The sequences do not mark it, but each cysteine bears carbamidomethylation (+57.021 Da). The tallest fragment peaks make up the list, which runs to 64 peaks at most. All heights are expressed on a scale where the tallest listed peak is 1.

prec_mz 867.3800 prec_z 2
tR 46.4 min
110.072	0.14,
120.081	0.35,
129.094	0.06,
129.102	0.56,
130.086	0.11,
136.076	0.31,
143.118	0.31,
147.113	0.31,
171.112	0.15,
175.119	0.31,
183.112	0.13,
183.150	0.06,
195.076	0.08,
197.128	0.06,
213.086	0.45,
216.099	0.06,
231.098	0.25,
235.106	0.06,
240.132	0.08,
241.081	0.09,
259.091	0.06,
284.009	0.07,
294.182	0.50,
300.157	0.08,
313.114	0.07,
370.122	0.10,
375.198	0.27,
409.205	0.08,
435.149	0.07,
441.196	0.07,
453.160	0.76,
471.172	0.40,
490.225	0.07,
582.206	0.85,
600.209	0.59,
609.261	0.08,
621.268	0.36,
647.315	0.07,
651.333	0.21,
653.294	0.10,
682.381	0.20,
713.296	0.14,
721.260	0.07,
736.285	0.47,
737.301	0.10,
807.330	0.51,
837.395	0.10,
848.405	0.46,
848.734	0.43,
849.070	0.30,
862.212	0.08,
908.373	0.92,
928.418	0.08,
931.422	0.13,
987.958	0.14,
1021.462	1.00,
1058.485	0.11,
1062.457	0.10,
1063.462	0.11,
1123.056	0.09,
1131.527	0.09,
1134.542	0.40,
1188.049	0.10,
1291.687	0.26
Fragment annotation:
- y1, 175.119
- y3, 375.198
- y4, 490.225
- y5, 621.268
- y6, 736.285
- y7, 807.330
- y8, 908.373
- y9, 1021.462
- y10, 1134.542
- b2, 241.081
- b3, 370.122
- b4, 471.172
- b5, 600.209
- b6, 713.296
- b4-H2O, 453.160
- b5-H2O, 582.206
- a2, 213.086
- int ET, 231.098
- int EE, 259.091
Proposed sequence: [-17.0265]-QEETEILTADMDAER
Probability: 0.99
Could also be: none in contention
Formula: C70H112N18O31S; Calculated monoisotopic mass: 1732.7462 Da; Explained intensity: 53%; Source protein: Complement factor I (CFI, P05156); Residues: 301-315; Taxon: Homo sapiens; Observed mass: 1732.745 Da

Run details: The sample analysed here came from Homo sapiens. Fragmentation was carried out by HCD.